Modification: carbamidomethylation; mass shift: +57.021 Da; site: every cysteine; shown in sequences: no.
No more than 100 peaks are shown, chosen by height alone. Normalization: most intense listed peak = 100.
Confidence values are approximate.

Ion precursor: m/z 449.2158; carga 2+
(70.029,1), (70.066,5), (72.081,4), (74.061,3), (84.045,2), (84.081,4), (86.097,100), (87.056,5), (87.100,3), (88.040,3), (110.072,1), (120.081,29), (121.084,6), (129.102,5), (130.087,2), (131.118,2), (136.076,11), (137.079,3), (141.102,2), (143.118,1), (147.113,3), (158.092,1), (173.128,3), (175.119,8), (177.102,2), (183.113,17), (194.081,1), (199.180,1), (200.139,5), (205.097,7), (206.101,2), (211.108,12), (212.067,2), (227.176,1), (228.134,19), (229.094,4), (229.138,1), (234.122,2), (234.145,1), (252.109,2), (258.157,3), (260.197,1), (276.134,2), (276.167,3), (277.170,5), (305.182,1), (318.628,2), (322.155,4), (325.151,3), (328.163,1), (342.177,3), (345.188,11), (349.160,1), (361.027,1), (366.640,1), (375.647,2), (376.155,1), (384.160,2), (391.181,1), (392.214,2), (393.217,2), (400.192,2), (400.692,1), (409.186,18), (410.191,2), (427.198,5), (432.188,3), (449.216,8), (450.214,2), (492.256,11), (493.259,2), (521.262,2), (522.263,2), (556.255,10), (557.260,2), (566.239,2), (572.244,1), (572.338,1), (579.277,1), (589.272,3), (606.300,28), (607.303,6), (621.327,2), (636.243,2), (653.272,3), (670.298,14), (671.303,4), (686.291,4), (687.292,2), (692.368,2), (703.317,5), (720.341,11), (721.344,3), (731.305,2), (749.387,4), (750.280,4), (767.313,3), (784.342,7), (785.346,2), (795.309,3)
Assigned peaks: 175.119 -> y1 +R | 322.155 -> y2 +M[+15.9949] | 409.186 -> y3 +S | 556.255 -> y4 +F | 670.298 -> y5 +N | 784.342 -> y6 +N | 228.134 -> b2 +LN | 342.177 -> b3 +N | 158.092 -> y1-NH3 | 258.157 -> y2-CH4SO | 345.188 -> y3-CH4SO | 391.181 -> y3-H2O | 492.256 -> y4-CH4SO | 606.300 -> y5-CH4SO | 653.272 -> y5-NH3 | 720.341 -> y6-CH4SO | 767.313 -> y6-NH3 | 384.160 -> y6-NH3++ | 211.108 -> b2-NH3 | 325.151 -> b3-NH3 | 200.139 -> a2 | 449.216 -> precursor++ | 229.094 -> internal-NN | 86.097 -> immonium L/I | 87.056 -> immonium N | 120.081 -> immonium F | 87.100 -> immonium L/I isotope | 121.084 -> immonium F isotope | 229.138 -> b2 isotope | 410.191 -> y3 isotope | 493.259 -> y4-CH4SO isotope | 557.260 -> y4 isotope | 607.303 -> y5-CH4SO isotope | 671.303 -> y5 isotope | 721.344 -> y6-CH4SO isotope | 785.346 -> y6 isotope
Candidate: LNNFSM[+15.9949]R [confident, 99%]
Modifications: oxidation on M6
Formula: C37H60N12O12S
Mass error: -0.4 ppm
Explained intensity: 67%
Bond coverage: 6 of 6
Protein match: Putative outer membrane protein (PBR_0535, D8DZS0)
Organism: Segatella baroniae
Precursor neutral mass: 896.417 Da
Order not shown by the fragments: none

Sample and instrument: Taxon: Segatella baroniae B14. Experimental condition: strain: B14; material: cells; medium: M2-B. The digest was prepared with trypsin. Spectra were recorded on Q Exactive HF using HCD fragmentation.